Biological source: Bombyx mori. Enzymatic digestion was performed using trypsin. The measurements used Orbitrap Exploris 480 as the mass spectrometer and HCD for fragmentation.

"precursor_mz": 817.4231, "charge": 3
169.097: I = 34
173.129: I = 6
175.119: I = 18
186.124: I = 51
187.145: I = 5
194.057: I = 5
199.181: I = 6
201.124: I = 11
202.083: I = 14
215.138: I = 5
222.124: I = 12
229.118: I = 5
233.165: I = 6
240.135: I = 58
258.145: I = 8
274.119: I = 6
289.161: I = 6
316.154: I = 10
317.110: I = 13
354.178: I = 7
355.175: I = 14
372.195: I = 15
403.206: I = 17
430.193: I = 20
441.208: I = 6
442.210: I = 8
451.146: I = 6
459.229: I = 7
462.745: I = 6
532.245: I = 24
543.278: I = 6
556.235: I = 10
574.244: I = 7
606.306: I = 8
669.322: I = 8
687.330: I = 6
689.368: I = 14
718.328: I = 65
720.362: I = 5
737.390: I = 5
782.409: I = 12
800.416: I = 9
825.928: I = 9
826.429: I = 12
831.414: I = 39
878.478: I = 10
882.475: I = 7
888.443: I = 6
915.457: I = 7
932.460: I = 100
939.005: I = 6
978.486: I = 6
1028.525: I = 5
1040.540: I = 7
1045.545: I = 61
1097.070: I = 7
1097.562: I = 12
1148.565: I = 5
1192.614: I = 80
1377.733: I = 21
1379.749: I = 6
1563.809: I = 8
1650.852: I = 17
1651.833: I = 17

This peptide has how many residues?
19 residues long.

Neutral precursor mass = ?
It comes to 2449.247 Da, via (m/z − 1.00728) × 3.

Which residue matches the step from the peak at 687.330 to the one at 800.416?
The spacing of 113.086 matches leucine or isoleucine (L/I), whose residue mass is 113.084.

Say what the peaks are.
int IS-CO = 173.13 | y1 = 175.12 | int IT-CO = 187.15 | int IS = 201.12 | int NS = 202.08 | int IT = 215.14 | int DL = 229.12 | b2-H2O = 240.14 | b2 = 258.15 | int SW = 274.12 | y2 = 289.16 | int NSD = 317.11 | b3-H2O = 354.18 | y3 = 403.21 | int NSDL = 430.19 | b4-H2O = 441.21 | y4 = 532.25 | b5-H2O = 556.24 | b5 = 574.24 | int SWK(cam)F = 606.31 | b6-H2O = 669.32 | b6 = 687.33 | y10++ = 689.37 | y5 = 718.33 | y11++ = 782.41 | b7 = 800.42 | y12++ = 825.93 | y12++ isotope = 826.43 | y6 = 831.41 | y13++ = 882.48 | y7 = 932.46 | y14++ = 939.01 | y8-NH3 = 1028.53 | y8 = 1045.55 | y17++ = 1097.07 | y17++ isotope = 1097.56 | y9 = 1192.61 | y10 = 1377.73 | y11 = 1563.81 | y12 = 1650.85

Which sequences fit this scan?
EKNSDLISWK(cam)FITLWENNR
Confidence in the match: probable, 90%

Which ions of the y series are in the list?
y1, y2, y3, y4, y5, y6, y7, y8, y9, y10, y11, y12, y13, y14 and y17.

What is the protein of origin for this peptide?
Low molecular mass lipoprotein 4 (LP4, Q00801), residues 144 to 162.

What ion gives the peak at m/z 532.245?
You are looking at y4 at m/z 532.245, which corresponds to the last 4 residues (ENNR), charge 1+.